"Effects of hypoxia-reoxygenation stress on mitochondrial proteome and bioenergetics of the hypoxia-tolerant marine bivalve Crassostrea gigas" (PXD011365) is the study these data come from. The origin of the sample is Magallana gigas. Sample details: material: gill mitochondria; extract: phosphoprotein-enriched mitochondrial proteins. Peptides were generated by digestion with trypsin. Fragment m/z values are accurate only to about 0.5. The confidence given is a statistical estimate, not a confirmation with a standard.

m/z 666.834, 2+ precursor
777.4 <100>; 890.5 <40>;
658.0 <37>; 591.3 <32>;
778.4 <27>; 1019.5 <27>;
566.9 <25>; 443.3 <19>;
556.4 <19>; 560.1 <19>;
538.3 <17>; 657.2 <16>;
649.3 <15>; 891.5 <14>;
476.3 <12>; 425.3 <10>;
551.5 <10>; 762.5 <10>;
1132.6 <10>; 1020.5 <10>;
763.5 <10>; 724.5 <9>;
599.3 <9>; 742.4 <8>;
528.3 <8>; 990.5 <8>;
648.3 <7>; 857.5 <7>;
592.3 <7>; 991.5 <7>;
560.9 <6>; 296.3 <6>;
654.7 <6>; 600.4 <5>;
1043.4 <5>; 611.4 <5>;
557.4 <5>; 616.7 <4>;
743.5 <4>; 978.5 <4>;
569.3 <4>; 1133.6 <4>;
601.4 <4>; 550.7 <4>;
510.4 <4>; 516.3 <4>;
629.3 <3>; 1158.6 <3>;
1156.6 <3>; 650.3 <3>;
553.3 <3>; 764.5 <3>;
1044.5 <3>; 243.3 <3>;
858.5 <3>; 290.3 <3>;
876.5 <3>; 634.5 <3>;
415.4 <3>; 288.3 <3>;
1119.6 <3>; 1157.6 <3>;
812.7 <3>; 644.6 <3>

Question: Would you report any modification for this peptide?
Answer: None.

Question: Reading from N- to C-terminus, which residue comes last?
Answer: R = arginine.

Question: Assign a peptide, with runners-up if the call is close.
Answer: LSIEIWDWDR [0.99]

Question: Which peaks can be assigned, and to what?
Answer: 290.3 [y2], 296.3 [b3-H2O], 415.4 [a4], 425.3 [b4-H2O], 443.3 [b4], 476.3 [y3], 510.4 [y7++], 528.3 [a5], 538.3 [b5-H2O], 556.4 [b5], 557.4 [b5 iso1], 566.9 [y8++], 591.3 [y4], 592.3 [y4 iso1], 658.0 [prec-H2O++], 724.5 [b6-H2O], 742.4 [b6], 743.5 [b6 iso1], 777.4 [y5], 778.4 [y5 iso1], 857.5 [b7], 858.5 [b7 iso1], 890.5 [y6], 891.5 [y6 iso1], 1019.5 [y7], 1020.5 [y7 iso1], 1043.4 [b8], 1044.5 [b8 iso1], 1132.6 [y8], 1133.6 [y8 iso1], 1158.6 [b9]

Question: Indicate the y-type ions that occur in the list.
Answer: y2, y3, y4, y5, y6, y7 and y8.